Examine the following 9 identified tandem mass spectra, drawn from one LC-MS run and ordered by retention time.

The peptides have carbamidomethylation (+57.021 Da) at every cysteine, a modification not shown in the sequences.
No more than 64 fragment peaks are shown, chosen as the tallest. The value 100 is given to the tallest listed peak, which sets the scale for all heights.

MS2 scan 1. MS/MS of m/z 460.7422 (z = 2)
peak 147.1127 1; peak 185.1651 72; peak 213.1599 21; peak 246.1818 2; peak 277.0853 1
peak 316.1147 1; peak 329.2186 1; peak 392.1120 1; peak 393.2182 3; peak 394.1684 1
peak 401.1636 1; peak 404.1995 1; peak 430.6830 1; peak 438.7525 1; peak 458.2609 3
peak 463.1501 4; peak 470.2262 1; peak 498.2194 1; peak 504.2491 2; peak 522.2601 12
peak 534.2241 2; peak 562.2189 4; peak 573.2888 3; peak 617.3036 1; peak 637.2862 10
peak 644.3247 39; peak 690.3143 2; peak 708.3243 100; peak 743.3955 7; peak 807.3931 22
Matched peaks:
ion	m/z
y1+	147.1127
a2+	185.1651
b2+	213.1599
y2+	246.1818
int(EM[Oxidation])	277.0853
int(ADE)	316.1147
y3-CH4SO+	329.2186
int(DEM[Oxidation])	392.1120
y3+	393.2182
y7++	404.1995
y4-CH4SO+	458.2609
int(ADEM[Oxidation])	463.1501
y4-H2O+	504.2491
y4+	522.2601
y5-CH4SO+	573.2888
y5+	637.2862
y6-CH4SO+	644.3247
y6-H2O+	690.3143
y6+	708.3243
y7-CH4SO+	743.3955
y7+	807.3931
Putative peptide: IVADEM[Oxidation]VK
Confidence: confident, 99%
Formula: C39H69N9O14S
Calculated mass: 919.4685 Da
Error: +1.5 ppm
Backbone bonds with an ion: 7 of 7
Taxon: Dehalococcoides mccartyi
Residues whose order the peaks leave open: none

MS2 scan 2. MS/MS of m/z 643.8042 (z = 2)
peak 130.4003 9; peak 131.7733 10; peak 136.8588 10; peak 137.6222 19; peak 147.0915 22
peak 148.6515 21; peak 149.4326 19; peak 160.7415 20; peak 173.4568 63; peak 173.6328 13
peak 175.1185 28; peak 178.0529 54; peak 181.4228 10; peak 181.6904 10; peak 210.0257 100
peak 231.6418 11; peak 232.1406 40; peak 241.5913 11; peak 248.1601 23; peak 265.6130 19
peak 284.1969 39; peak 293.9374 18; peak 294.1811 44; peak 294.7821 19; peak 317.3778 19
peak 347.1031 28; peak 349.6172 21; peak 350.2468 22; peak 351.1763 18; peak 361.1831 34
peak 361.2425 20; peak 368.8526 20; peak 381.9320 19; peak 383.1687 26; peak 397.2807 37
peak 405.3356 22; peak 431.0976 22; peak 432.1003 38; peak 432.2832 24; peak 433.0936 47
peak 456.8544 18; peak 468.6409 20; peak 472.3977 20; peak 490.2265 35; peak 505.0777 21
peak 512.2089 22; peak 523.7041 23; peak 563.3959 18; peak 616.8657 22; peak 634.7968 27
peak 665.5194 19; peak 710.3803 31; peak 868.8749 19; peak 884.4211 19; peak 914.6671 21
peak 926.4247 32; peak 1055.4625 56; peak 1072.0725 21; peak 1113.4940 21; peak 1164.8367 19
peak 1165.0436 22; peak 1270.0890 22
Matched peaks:
ion	m/z
y1+	175.1185
y2+	232.1406
y3+	361.1831
b3+	383.1687
y4+	490.2265
b4+	512.2089
prec-H2O++	634.7968
b8+	926.4247
b9+	1055.4625
Putative peptide: [Gln->pyro-Glu]-QRDETAIEEGR
Confidence: confident, 98%
Formula: C51H83N17O22
Calculated mass: 1285.5899 Da
Error: +3.1 ppm
Backbone bonds with an ion: 6 of 10
Taxon: Dehalococcoides mccartyi
Residues whose order the peaks leave open: Q1-D3, T5-I7

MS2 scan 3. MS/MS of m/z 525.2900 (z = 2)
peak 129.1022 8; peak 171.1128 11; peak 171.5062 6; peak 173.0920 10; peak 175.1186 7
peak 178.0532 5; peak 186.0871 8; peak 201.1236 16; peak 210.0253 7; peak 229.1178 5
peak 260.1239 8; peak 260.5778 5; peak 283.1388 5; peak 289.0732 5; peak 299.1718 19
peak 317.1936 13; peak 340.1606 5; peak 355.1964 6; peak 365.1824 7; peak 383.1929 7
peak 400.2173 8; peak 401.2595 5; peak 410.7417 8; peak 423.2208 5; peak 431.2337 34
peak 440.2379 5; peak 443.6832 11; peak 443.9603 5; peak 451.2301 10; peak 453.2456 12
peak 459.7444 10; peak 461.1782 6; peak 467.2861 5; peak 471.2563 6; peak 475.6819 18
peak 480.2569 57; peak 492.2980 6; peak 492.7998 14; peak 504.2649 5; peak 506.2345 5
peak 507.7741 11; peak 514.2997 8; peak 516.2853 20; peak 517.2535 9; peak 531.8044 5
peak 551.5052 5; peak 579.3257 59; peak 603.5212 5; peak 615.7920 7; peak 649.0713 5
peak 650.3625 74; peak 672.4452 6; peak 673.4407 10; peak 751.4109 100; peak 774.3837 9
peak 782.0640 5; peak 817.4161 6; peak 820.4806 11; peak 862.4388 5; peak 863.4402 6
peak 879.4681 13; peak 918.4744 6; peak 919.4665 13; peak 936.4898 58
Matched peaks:
ion	m/z
b2+	171.1128
int(TA)	173.0920
y1+	175.1186
int(GQ)	186.0871
b3+	299.1718
y3+	317.1936
b4-NH3+	383.1929
b4+	400.2173
y8-H2O++	431.2337
y8++	440.2379
b5-H2O+	453.2456
y9-H2O++	459.7444
b5+	471.2563
y4+	480.2569
prec-H2O++	516.2853
y5+	579.3257
y6+	650.3625
y7+	751.4109
y8-NH3+	862.4388
y8+	879.4681
y9-H2O+	918.4744
y9-NH3+	919.4665
y9+	936.4898
Putative peptide: LGQTAVYAAR
Confidence: confident, 99%
Formula: C46H76N14O14
Calculated mass: 1048.5665 Da
Error: -1.0 ppm
Backbone bonds with an ion: 8 of 9
Taxon: Dehalococcoides mccartyi
Residues whose order the peaks leave open: none

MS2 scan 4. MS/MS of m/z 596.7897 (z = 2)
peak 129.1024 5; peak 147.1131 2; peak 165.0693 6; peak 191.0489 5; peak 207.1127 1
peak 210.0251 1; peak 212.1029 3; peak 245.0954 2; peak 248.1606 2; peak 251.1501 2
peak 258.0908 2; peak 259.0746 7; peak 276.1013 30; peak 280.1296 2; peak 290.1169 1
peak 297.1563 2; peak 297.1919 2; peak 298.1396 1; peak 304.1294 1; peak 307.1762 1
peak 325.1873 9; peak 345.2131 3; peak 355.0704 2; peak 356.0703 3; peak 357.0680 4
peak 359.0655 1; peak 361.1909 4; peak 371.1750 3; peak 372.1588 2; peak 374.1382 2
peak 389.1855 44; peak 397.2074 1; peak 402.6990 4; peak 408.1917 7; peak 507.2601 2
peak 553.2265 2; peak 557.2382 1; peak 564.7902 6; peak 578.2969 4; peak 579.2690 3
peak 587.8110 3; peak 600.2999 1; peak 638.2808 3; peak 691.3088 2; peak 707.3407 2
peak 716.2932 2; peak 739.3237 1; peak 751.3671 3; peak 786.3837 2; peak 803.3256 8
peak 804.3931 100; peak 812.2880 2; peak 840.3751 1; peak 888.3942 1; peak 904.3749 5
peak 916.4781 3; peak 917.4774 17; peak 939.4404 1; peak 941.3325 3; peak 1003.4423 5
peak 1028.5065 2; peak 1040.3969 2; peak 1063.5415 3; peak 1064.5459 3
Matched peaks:
ion	m/z
y1-H2O+	129.1024
y1+	147.1131
b2-CH4SO+	212.1029
y2+	248.1606
b2-H2O+	258.0908
b2-NH3+	259.0746
b2+	276.1013
int(PEA-H2O)	280.1296
int(PEA)	298.1396
b3-CH4SO+	325.1873
a3+	361.1909
b3-H2O+	371.1750
b3-NH3+	372.1588
b3+	389.1855
int(PEAV)	397.2074
y7++	402.6990
y3+	408.1917
y4+	507.2601
int(PEAVC)	557.2382
prec-CH4SO++	564.7902
y5+	578.2969
y6+	707.3407
y7-H2O+	786.3837
y7+	804.3931
y8+	917.4774
y9-NH3+	1028.5065
Putative peptide: M[Oxidation]QIPEAVCTK
Confidence: confident, 99%
Formula: C49H85N13O17S2
Calculated mass: 1191.5628 Da
Error: +1.7 ppm
Backbone bonds with an ion: 8 of 9
Taxon: Dehalococcoides mccartyi
Residues whose order the peaks leave open: M1-Q2

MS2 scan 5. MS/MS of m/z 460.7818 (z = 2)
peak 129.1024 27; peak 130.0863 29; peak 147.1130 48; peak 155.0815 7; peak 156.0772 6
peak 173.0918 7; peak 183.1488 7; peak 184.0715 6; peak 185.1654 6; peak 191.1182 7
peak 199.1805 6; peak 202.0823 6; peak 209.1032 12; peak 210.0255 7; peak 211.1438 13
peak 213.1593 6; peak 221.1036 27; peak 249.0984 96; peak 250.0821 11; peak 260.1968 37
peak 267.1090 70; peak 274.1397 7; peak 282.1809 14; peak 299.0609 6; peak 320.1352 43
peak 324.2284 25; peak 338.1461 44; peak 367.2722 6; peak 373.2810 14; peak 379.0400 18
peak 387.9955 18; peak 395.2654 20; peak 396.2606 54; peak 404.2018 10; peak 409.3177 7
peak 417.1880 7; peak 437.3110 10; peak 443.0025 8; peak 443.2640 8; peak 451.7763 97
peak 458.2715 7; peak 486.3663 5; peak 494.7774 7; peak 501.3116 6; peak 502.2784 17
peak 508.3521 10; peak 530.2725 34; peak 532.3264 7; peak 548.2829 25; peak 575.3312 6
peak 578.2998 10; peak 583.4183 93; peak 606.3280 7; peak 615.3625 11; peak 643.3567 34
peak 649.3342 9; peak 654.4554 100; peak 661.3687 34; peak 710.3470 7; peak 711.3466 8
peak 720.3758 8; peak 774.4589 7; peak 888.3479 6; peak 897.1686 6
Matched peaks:
ion	m/z
y1-H2O+	129.1024
y1-NH3+	130.0863
y1+	147.1130
int(PL-CO)	183.1488
int(HA)	209.1032
int(PL)	211.1438
b2-H2O+	249.0984
y2+	260.1968
b2+	267.1090
int(APL)	282.1809
b3-H2O+	320.1352
int(PLI)	324.2284
b3+	338.1461
y3+	373.2810
int(APLI)	395.2654
y7++	396.2606
b4-H2O+	417.1880
int(PLII)	437.3110
prec-H2O++	451.7763
y4+	486.3663
b5-H2O+	530.2725
b5+	548.2829
y5+	583.4183
b6-H2O+	643.3567
y6+	654.4554
b6+	661.3687
b7+	774.4589
Putative peptide: EHAPLIIK
Confidence: confident, 99%
Formula: C43H73N11O11
Calculated mass: 919.5491 Da
Error: -0.1 ppm
Backbone bonds with an ion: 7 of 7
Taxon: Dehalococcoides mccartyi
Residues whose order the peaks leave open: none

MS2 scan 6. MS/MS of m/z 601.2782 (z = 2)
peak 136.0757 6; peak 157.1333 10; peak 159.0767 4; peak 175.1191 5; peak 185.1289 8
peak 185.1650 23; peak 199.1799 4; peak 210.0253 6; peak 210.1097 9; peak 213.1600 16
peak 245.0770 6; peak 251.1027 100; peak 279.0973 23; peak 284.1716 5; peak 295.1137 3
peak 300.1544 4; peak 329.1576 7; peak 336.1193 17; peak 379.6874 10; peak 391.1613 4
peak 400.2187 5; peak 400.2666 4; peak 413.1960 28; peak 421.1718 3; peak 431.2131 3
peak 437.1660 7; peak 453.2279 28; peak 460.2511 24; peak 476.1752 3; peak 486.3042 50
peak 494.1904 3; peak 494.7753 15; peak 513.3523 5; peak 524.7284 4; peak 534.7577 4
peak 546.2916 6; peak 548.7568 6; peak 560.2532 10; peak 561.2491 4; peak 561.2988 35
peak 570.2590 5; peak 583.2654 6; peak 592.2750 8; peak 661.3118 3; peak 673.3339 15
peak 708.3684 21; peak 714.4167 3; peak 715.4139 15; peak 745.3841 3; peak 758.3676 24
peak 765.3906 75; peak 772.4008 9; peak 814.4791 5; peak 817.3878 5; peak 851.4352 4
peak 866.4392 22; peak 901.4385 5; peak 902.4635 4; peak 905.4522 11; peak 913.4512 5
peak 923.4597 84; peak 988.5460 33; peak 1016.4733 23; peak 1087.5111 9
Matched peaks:
ion	m/z
Y immonium	136.0757
int(GT)	159.0767
a2+	251.1027
b2+	279.0973
b3+	336.1193
b4+	437.1660
y9-H2O++	453.2279
y4+	460.2511
b5-H2O+	476.1752
b5+	494.1904
y10-H2O++	534.7577
y5+	561.2988
prec-H2O++	592.2750
y6+	708.3684
y7+	765.3906
y8+	866.4392
y9-H2O+	905.4522
y9+	923.4597
Putative peptide: DYGTGFTGREV
Confidence: confident, 99%
Formula: C52H76N14O19
Calculated mass: 1200.5411 Da
Error: +0.6 ppm
Backbone bonds with an ion: 6 of 10
Taxon: Dehalococcoides mccartyi
Residues whose order the peaks leave open: D1-Y2, G8-V11

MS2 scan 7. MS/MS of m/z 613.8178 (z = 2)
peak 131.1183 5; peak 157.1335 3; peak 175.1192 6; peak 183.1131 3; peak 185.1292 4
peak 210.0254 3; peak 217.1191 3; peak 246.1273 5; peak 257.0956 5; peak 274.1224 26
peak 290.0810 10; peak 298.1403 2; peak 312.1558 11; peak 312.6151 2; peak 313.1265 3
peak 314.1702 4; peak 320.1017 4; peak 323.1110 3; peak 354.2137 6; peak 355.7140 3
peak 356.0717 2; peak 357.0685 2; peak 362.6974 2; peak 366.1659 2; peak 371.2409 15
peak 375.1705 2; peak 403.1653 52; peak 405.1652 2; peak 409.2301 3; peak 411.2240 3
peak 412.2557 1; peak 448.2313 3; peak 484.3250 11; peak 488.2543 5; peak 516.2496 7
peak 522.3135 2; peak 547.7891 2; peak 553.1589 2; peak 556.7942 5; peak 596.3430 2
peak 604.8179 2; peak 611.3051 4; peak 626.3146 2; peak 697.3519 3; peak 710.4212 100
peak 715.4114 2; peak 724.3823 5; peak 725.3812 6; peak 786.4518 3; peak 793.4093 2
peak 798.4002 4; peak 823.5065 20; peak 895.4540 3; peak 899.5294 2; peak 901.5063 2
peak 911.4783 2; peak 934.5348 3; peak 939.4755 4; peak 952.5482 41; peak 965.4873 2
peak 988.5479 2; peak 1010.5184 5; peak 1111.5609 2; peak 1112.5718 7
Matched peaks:
ion	m/z
a2+	157.1335
b2+	185.1292
y2+	217.1191
b3+	314.1702
b4+	411.2240
prec-H2O++	604.8179
b6+	611.3051
b7+	724.3823
b8-H2O+	793.4093
y8-H2O+	798.4002
y9-H2O+	895.4540
a9+	911.4783
b9+	939.4755
b10+	1010.5184
b11+	1111.5609
Putative peptide: LAEPAELSQATP
Confidence: probable, 90%
Formula: C53H87N13O20
Calculated mass: 1225.6190 Da
Error: +1.6 ppm
Backbone bonds with an ion: 8 of 11
Taxon: Dehalococcoides mccartyi
Residues whose order the peaks leave open: L1-A2, A5-E6, S8-Q9
Likely co-fragmented peptide: ICELPEPVLR [z=2] - y1+ 175.1192, b2+ 274.1224, b3+ 403.1653, y4+ 484.3250, b4+ 516.2496, y6+ 710.4212, y7+ 823.5065, y8+ 952.5482, y9+ 1112.5718

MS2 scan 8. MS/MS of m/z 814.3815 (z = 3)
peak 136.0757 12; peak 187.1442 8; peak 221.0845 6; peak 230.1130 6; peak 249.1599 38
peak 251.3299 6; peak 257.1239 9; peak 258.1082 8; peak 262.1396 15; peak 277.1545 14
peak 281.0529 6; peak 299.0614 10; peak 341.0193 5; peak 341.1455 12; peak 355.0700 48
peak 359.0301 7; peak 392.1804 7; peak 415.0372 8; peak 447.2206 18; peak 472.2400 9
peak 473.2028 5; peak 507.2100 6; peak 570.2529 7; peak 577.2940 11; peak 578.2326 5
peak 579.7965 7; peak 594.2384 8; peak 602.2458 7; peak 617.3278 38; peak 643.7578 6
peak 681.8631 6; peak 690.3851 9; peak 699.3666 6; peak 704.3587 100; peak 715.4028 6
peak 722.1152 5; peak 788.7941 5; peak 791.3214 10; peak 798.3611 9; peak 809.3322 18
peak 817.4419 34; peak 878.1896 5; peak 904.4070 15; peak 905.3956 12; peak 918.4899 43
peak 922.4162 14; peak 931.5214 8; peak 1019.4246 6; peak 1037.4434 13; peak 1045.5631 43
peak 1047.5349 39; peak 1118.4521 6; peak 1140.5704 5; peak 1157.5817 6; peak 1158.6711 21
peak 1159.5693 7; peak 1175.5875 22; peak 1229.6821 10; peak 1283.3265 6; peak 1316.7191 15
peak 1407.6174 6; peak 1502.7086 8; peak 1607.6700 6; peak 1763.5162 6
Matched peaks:
ion	m/z
Y immonium	136.0757
int(TQ)	230.1130
a2+	249.1599
int(QQ)	257.1239
int(QE)	258.1082
y2+	262.1396
b2+	277.1545
b3+	392.1804
y4+	447.2206
int(QETI)	472.2400
int(DTQQ)	473.2028
b4+	507.2100
b5+	594.2384
y6+	617.3278
y7+	704.3587
b7-H2O+	791.3214
b7+	809.3322
y8+	817.4419
b8-H2O+	904.4070
b8-NH3+	905.3956
y9+	918.4899
b8+	922.4162
b9-H2O+	1019.4246
b9+	1037.4434
y10+	1047.5349
y11-H2O+	1157.5817
y11+	1175.5875
y14-NH3+	1502.7086
b14-NH3+	1607.6700
Putative peptide: YIDDSNTIDTQQETISGLNADK
Confidence: confident, 99%
Formula: C101H161N27O43
Calculated mass: 2440.1242 Da
Error: -0.6 ppm
Backbone bonds with an ion: 15 of 21
Taxon: Dehalococcoides mccartyi
Residues whose order the peaks leave open: Y1-I2, N6-T7, T10-Q11, G17-L18, N19-A20, D21-K22

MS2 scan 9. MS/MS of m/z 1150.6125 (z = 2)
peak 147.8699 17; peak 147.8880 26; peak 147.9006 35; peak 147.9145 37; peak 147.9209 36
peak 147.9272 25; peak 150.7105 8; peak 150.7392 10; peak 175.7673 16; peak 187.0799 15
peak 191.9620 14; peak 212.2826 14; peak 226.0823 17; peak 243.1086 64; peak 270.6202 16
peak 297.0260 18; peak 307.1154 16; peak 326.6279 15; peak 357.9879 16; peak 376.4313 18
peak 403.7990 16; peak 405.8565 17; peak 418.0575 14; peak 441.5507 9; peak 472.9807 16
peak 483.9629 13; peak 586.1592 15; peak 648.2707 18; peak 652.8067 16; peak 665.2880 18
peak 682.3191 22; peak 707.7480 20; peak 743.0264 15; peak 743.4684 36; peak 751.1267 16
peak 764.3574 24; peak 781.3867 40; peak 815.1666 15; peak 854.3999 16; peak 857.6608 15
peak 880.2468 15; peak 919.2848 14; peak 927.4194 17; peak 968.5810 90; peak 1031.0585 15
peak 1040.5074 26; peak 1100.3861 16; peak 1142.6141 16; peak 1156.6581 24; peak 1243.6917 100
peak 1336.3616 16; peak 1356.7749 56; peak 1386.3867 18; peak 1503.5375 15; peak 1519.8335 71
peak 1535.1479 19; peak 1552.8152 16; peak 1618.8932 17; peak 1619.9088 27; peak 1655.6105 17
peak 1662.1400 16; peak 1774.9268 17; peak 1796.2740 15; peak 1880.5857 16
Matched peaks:
ion	m/z
b2-NH3+	226.0823
b2+	243.1086
b6-NH3+	665.2880
b6+	682.3191
y7+	743.4684
b7-NH3+	764.3574
b7+	781.3867
b8-NH3+	927.4194
y9+	968.5810
b9-NH3+	1040.5074
y11+	1156.6581
y12+	1243.6917
y13+	1356.7749
y14+	1519.8335
y15+	1618.8932
y15+ 13C	1619.9088
Putative peptide: NQNPDIVYISSTPQPTSVIVK
Confidence: probable, 90%
Formula: C102H166N26O34
Calculated mass: 2299.2060 Da
Error: +1.9 ppm
Backbone bonds with an ion: 8 of 20
Taxon: Dehalococcoides mccartyi
Residues whose order the peaks leave open: N1-Q2, N3-I6, S11-T12, P13-Q14, P15-K21

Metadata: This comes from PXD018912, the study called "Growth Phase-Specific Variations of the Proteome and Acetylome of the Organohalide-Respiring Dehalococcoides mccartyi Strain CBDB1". Sample organism: Dehalococcoides mccartyi CBDB1. Urea lysis with freeze/thaw and sonication, DTT/IAA, trypsin digestion, C18 desalting; acetyl-lysine peptides enriched with PTMScan antibody beads; nanoLC C18 100 min gradient, Orbitrap Fusion or Q Exactive HF, HCD data-dependent acquisition. Recorded for this sample: strain: CBDB1; material: cells; medium: carbonate-buffered synthetic medium with acetate, hydrogen and 1,2,3-trichlorobenzene. The enzyme used for digestion was trypsin.